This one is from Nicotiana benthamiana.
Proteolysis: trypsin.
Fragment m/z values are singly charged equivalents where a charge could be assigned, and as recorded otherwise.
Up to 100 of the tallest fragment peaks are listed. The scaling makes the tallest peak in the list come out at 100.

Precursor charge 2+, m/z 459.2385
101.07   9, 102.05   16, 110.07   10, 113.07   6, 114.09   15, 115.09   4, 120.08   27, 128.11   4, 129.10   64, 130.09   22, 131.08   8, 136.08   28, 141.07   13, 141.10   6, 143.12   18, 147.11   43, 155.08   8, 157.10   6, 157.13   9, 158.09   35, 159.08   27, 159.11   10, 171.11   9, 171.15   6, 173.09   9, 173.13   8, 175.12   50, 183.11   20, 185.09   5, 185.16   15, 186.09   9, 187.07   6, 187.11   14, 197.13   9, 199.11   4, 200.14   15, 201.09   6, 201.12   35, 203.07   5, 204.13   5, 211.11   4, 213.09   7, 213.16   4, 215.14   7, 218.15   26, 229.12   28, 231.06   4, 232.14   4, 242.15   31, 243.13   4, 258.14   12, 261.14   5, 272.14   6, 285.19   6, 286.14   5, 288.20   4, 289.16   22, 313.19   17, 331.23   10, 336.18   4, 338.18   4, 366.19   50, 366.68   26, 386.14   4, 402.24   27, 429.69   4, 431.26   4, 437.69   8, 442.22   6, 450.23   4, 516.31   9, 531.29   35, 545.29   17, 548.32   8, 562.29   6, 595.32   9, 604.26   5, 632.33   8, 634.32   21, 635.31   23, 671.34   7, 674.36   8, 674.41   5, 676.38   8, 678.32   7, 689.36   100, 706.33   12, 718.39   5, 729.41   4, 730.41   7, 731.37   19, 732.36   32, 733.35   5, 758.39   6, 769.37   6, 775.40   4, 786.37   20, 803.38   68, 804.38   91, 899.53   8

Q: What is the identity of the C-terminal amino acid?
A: That is arginine (R).

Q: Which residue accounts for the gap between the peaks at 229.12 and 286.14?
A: The gap equals 57.02 and corresponds to glycine (G), which has a residue mass of 57.02.

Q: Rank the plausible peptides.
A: LN(+0.98)GTEIGGR
Confidence in the match: 0.99

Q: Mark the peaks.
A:
y1 +R	175.12
y2 +G	232.14
y3 +G	289.16
y4 +I	402.24
y5 +E	531.29
y6 +T	632.33
y7 +G	689.36
y8 +N(+0.98)	804.38
b2 +LN(+0.98)	229.12
b3 +G	286.14
y1-NH3	158.09
y3-NH3	272.14
y7-H2O	671.34
y7-H2O^2+	336.18
y8-H2O	786.37
b2-H2O	211.11
a2	201.12
a3	258.14
p-H2O^2+	450.23
immonium E	102.05

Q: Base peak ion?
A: m/z 689.36 is labelled y7, which refers to the last 7 residues (GTEIGGR), charge 1+.

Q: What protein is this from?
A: Small ribosomal subunit protein cS22 (LOC104244777, A0A1U7YIB5, Nicotiana sylvestris), residues 140 to 148 (shared; other genes: 1).

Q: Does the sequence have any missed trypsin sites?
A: No missed sites.

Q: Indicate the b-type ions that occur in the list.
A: b2 and b3.